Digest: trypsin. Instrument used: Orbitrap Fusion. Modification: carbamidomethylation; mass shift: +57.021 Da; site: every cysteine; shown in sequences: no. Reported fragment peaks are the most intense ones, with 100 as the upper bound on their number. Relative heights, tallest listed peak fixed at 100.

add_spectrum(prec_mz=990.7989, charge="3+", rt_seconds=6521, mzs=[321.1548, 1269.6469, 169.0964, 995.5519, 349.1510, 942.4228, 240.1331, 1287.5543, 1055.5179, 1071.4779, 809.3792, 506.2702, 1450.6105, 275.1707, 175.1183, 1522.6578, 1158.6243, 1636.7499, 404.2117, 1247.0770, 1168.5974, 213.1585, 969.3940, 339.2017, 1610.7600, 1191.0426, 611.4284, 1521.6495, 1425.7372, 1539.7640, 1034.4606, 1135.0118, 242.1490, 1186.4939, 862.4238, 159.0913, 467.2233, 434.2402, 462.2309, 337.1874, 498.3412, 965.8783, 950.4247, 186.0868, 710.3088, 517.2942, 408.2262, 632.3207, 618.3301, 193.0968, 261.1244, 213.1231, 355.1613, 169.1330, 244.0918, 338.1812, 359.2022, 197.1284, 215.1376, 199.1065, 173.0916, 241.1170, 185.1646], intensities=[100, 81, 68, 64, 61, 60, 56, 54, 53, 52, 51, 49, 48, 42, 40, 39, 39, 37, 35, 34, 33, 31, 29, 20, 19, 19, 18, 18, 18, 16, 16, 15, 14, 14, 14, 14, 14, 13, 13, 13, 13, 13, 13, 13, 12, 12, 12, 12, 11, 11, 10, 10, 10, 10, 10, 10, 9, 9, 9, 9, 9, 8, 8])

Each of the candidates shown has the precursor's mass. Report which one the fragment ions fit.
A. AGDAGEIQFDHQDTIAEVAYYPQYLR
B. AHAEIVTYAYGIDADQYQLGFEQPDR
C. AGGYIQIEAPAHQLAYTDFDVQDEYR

C

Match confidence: very high, 99%
Interpreted peaks:
175.1183: y1
338.1812: y2
467.2233: y3
710.3088: y5
809.3792: y6
1071.4779: y8
1186.4939: y9
1287.5543: y10
1450.6105: y11
1521.6495: y12
950.4247: y15^2
1034.4606: y17^2
1191.0426: y20^2
186.0868: b3
349.1510: b4
462.2309: b5
321.1548: y2-17
434.2402: a5
240.1331: internal APA
618.3301: internal PAHQLA